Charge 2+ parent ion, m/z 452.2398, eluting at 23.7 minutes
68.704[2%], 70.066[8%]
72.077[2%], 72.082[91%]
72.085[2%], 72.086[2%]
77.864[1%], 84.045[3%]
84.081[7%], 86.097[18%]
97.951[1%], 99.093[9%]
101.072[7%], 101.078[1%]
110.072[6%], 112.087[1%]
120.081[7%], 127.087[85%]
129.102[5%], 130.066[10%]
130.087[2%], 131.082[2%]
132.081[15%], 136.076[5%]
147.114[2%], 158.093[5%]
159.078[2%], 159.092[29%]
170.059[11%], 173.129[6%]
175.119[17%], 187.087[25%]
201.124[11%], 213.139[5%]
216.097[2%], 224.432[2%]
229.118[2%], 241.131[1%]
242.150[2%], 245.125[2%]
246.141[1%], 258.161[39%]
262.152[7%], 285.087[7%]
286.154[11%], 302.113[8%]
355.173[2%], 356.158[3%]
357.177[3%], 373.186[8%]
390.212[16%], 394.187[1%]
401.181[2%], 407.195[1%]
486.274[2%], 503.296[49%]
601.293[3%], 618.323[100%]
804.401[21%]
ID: VWDIQSR
ID confidence: very strong, 99%
PTMs: none
Formula: C40H62N12O12
Calculated monoisotopic mass: 902.4610 Da
Mass error: +4.5 ppm
Share of listed intensity explained: 66%
Precursor neutral mass: 902.465 Da
Residues the ladder does not order: none
Ion assignments:
68.704[2%] [?], 70.066[8%] [?]
72.077[2%] [?], 72.082[91%] [immonium V]
72.085[2%] [?], 72.086[2%] [?]
77.864[1%] [?], 84.045[3%] [immonium Q-NH3]
84.081[7%] [?], 86.097[18%] [immonium L/I]
97.951[1%] [?], 99.093[9%] [?]
101.072[7%] [immonium Q], 101.078[1%] [?]
110.072[6%] [?], 112.087[1%] [immonium R-NH3]
120.081[7%] [?], 127.087[85%] [?]
129.102[5%] [?], 130.066[10%] [?]
130.087[2%] [?], 131.082[2%] [?]
132.081[15%] [?], 136.076[5%] [?]
147.114[2%] [?], 158.093[5%] [y1-NH3]
159.078[2%] [?], 159.092[29%] [immonium W]
170.059[11%] [?], 173.129[6%] [?]
175.119[17%] [y1], 187.087[25%] [?]
201.124[11%] [internal DI-CO], 213.139[5%] [?]
216.097[2%] [internal QS], 224.432[2%] [?]
229.118[2%] [internal DI], 241.131[1%] [?]
242.150[2%] [internal IQ], 245.125[2%] [y2-NH3]
246.141[1%] [?], 258.161[39%] [a2]
262.152[7%] [y2], 285.087[7%] [?]
286.154[11%] [b2], 302.113[8%] [internal WD]
355.173[2%] [?], 356.158[3%] [?]
357.177[3%] [internal DIQ], 373.186[8%] [a3]
390.212[16%] [y3], 394.187[1%] [?]
401.181[2%] [b3], 407.195[1%] [?]
486.274[2%] [y4-NH3], 503.296[49%] [y4]
601.293[3%] [y5-NH3], 618.323[100%] [y5]
804.401[21%] [y6]

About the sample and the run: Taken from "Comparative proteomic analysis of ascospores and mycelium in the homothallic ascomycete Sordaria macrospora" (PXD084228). Biological source: Sordaria macrospora. Conditions of this sample: genotype: wild type; medium: SWG medium. Protein digestion was performed with trypsin. The spectra come from Q Exactive HF, and fragmentation was by HCD.